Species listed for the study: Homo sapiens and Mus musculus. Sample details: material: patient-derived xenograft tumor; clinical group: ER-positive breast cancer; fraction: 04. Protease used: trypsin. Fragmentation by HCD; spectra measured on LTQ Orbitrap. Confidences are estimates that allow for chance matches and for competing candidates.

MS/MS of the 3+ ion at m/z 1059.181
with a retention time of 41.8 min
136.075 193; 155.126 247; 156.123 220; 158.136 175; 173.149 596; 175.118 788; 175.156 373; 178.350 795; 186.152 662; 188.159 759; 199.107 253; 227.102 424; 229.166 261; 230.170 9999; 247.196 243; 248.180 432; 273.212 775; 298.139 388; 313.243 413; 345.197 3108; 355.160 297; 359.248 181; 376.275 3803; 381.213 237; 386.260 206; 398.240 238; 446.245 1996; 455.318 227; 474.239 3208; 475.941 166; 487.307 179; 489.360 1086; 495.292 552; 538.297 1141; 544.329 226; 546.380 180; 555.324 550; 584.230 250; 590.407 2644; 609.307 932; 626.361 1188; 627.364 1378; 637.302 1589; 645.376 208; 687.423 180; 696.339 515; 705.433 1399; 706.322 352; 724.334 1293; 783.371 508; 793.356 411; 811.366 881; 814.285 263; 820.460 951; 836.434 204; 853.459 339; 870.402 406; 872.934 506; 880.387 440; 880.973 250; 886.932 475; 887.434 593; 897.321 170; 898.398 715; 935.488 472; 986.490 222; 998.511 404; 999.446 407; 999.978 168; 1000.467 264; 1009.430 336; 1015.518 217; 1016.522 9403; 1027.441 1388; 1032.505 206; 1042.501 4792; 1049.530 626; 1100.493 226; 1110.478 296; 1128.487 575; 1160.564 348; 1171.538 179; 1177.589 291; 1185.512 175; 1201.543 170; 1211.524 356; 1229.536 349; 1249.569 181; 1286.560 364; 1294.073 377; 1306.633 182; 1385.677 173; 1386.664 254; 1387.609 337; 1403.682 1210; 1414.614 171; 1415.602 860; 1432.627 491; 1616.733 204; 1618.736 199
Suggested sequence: [+229.1629]-DEYSSSETTGEK[+229.1629]PEQNDDDTIK[+229.1629]
P(correct): 99%
Could also be: none found
Chemical formula: C124[13C]12H214N29[15N]3O54
Matched intensity: 61%
Cleavages seen: 21 of 21
Order not fixed by the main ion series: none
Fragment assignments:
376.275: y1
489.360: y2
590.407: y3
705.433: y4
820.460: y5
935.488: y6
1049.530: y7
1177.589: y8
1306.633: y9
1403.682: y10
880.973: y11^2
345.197: b1
474.239: b2
637.302: b3
724.334: b4
811.366: b5
898.398: b6
1027.441: b7
1128.487: b8
1229.536: b9
1286.560: b10
1415.602: b11
886.932: b12^2
999.978: b14^2
359.248: y1-17
687.423: y4-18
1032.505: y7-17
1160.564: y8-17
1385.677: y10-18
1386.664: y10-17
1015.518: y14-18^2
706.322: b4-18
793.356: b5-18
880.387: b6-18
1009.430: b7-18
1110.478: b8-18
1211.524: b9-18
446.245: a2
609.307: a3
696.339: a4
783.371: a5
870.402: a6
999.446: a7
1100.493: a8
1201.543: a9
1387.609: a11
199.107: int PE-28
227.102: int PE
355.160: int PEQ
455.318: int K[+229.1629]P
487.307: int EK[+229.1629]
544.329: int GEK[+229.1629]
584.230: int PEQND
645.376: int TGEK[+229.1629]
136.075: imm Y
230.170: whole tag
887.434: b12^2 13C